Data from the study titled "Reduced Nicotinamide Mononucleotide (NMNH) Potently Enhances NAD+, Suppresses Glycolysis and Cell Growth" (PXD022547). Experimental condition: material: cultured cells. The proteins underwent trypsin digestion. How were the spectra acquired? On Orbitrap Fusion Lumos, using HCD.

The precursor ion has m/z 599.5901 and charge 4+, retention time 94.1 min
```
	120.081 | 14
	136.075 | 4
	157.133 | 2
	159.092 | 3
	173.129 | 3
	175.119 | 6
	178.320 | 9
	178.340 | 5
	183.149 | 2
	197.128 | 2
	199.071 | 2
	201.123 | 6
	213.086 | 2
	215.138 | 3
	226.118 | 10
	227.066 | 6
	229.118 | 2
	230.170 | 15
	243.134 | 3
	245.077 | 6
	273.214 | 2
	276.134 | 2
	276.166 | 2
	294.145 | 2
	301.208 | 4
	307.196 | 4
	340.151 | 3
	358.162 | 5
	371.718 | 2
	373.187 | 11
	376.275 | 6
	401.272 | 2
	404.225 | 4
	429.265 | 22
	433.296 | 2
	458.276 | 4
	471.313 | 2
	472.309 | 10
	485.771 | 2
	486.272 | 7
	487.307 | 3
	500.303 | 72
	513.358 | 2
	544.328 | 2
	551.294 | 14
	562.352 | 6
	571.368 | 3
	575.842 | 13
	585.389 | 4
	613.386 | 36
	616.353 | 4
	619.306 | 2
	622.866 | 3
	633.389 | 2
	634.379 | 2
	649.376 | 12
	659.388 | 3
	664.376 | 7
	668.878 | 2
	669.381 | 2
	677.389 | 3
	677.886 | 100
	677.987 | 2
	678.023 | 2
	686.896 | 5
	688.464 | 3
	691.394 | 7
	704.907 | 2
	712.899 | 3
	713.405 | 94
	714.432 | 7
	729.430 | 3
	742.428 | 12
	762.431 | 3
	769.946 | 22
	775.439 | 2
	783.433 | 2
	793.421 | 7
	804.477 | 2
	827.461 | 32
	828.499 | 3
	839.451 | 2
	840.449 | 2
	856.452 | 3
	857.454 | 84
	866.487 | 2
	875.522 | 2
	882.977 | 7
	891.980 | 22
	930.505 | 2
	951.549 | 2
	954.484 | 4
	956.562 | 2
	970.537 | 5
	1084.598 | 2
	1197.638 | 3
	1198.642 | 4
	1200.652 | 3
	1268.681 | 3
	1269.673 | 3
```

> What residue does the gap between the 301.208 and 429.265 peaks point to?
Difference 128.057, in line with glutamine (Q) (residue mass 128.059).

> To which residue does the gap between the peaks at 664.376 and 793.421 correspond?
The distance between the peaks is 129.045, which fits the residue mass of glutamate (E), 129.043.

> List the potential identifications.
1) [TMT6plex]-AQALEDLAGFK[TMT6plex]ELFQTR (99%)

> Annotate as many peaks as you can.
y9^2 = 677.886; y10^2 = 713.405; b6 = 857.454; b3 = 500.303; b4 = 613.386; y12^2 = 827.461; y11^2 = 769.946; y13^2 = 891.980; b2 = 429.265; cleaved tag = 230.170; y4 = 551.294; imm. F = 120.081; y7^2 = 575.842; b5 = 742.428; y8^2 = 649.376; a3 = 472.309; a5 = 714.432; y13-H2O^2 = 882.977; y6 = 793.421; y5 = 664.376; internal-GFK[TMT6plex]E = 691.394; internal-ED-H2O = 227.066; internal-DL-CO = 201.123; internal-ED = 245.077; internal-GFK[TMT6plex] = 562.352; y1 = 175.119; b7 = 970.537; internal-LED = 358.162; b1 = 301.208; a4 = 585.389; y3 = 404.225; internal-K[TMT6plex]E = 487.307; internal-LE = 243.134; internal-LE-CO = 215.138; internal-LED-H2O = 340.151; y9-H2O^2 M+1 = 669.381; b6-H2O M+1 = 840.449; b6-H2O = 839.451; a2 = 401.272; y9-H2O^2 = 668.878; internal-AGFK[TMT6plex] = 633.389; internal-FQ = 276.134; internal-DL = 229.118; y2 = 276.166; a1 = 273.214; internal-FK[TMT6plex]E = 634.379; b12^2 = 866.487

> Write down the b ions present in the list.
b1, b2, b3, b4, b5, b6, b7 and b12.